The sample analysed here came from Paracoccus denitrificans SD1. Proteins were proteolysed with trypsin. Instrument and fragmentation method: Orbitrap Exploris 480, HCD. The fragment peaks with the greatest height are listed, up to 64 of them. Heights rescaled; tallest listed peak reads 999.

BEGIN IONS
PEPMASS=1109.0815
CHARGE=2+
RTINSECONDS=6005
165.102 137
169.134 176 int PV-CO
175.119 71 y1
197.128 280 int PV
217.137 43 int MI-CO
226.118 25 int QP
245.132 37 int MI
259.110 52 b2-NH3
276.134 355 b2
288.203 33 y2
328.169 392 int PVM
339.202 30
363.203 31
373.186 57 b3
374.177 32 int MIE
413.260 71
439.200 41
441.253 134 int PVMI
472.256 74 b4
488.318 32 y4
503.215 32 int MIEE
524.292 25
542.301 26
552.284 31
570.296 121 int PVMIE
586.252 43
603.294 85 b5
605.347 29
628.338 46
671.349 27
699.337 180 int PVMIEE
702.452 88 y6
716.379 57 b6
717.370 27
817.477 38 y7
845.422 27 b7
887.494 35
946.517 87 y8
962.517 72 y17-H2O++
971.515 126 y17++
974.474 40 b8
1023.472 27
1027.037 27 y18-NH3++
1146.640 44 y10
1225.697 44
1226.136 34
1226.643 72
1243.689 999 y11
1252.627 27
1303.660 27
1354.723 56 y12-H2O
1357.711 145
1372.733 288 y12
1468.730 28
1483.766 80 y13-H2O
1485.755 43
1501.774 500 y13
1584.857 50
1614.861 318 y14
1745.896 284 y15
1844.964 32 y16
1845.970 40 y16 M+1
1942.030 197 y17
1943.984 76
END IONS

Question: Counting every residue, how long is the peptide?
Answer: Number of residues: 19.

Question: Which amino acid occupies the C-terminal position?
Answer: Arginine, written R.

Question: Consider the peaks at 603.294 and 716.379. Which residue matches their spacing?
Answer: The residue mass of leucine or isoleucine (L/I) is 113.084, which matches the gap of 113.085.

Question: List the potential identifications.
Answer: FQPVMIEEPTVEDTISILR
Probability: 99%
Not ruled out: nothing close

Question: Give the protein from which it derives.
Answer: Chaperone protein ClpB (clpB, A1AY35), residues 333 to 351.